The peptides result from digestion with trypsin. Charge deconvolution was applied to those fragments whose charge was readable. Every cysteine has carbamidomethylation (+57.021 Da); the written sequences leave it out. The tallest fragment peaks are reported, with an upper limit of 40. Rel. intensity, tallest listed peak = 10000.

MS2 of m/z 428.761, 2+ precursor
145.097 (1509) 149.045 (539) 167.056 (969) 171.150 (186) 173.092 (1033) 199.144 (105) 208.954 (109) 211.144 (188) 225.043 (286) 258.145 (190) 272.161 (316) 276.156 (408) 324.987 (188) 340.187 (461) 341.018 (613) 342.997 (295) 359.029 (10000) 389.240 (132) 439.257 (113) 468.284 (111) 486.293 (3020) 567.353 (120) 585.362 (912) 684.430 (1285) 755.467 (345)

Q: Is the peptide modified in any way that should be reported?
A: None to report.

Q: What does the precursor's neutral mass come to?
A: Subtract 1.00728 from the m/z and multiply the result by 2: 855.507 Da.

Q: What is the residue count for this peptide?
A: The peptide has 8 residues.

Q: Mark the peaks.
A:
276.16  y2 +EK
389.24  y3 +L
486.29  y4 +P
585.36  y5 +V
684.43  y6 +V
755.47  y7 +A
173.09  b2 +TA
272.16  b3 +V
468.28  b5 +VP
258.15  y2-H2O
567.35  y5-H2O
145.10  a2
171.15  internal VV-CO
199.14  internal VV
211.14  internal PL
340.19  internal PLE
439.26  internal VPLE

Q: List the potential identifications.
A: TAVVPLEK
Est. probability: 0.99

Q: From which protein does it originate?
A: Remodeling and spacing factor 1 isoform X1 (LOC118265625, A0A9R0CZ69, Spodoptera frugiperda), residues 1436 to 1443 (not unique: other genes encoding it, 2).